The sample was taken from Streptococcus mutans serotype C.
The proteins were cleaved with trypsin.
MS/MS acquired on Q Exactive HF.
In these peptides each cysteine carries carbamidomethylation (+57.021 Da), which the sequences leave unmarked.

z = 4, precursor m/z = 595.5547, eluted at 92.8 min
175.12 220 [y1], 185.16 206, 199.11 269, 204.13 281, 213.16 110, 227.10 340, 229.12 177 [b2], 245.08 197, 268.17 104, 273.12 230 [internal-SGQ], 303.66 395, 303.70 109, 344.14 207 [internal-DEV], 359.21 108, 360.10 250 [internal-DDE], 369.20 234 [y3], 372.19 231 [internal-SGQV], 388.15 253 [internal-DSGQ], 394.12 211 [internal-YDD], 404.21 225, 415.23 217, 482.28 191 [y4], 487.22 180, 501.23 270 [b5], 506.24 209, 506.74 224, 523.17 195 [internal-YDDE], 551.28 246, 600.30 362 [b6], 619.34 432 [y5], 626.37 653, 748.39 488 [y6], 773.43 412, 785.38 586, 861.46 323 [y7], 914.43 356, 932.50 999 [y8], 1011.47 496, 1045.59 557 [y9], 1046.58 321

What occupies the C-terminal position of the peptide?
R (arginine).

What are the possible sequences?
IDSGQVIYDDEVIAIEHLGHR
Est. probability: 0.99
Lower-ranked matches: -

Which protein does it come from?
Amino acid ABC transporter ATP-binding protein (IGS65_002405, A0AAX1K3Q5), residues 53 to 73.

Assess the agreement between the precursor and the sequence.
A theoretical m/z of 595.5539 puts the error at +1.3 ppm.

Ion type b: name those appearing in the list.
b2, b5 and b6.

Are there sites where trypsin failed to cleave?
The peptide contains none.